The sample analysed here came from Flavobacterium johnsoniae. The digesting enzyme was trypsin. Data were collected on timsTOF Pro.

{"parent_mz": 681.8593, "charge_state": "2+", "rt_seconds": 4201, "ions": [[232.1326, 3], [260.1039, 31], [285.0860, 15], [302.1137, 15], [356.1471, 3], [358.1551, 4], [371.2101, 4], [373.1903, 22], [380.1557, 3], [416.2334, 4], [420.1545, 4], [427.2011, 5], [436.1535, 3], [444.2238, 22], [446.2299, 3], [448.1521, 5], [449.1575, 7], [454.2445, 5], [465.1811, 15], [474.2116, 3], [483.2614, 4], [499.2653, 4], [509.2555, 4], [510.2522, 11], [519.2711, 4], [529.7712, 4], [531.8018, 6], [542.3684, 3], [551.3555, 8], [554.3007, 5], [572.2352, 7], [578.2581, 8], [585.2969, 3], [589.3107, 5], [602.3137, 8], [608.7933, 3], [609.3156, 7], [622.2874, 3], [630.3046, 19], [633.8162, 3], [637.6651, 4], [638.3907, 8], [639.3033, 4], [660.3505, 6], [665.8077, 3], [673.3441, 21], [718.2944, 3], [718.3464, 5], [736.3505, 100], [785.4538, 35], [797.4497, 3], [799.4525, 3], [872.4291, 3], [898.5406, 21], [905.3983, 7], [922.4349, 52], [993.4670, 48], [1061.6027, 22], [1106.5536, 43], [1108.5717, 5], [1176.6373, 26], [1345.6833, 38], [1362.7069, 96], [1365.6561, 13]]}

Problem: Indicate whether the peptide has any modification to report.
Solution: No modification to report.

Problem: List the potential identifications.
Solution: WDYIFSYIKK
Certainty: 0.99

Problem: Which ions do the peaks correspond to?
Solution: 551.3555 -> y(4) | 638.3907 -> y(5) | 785.4538 -> y(6) | 898.5406 -> y(7) | 1061.6027 -> y(8) | 1176.6373 -> y(9) | 302.1137 -> b(2) | 465.1811 -> b(3) | 578.2581 -> b(4) | 673.3441 -> prec-NH3²⁺ | 1362.7069 -> prec

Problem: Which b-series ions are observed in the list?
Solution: b2, b3 and b4.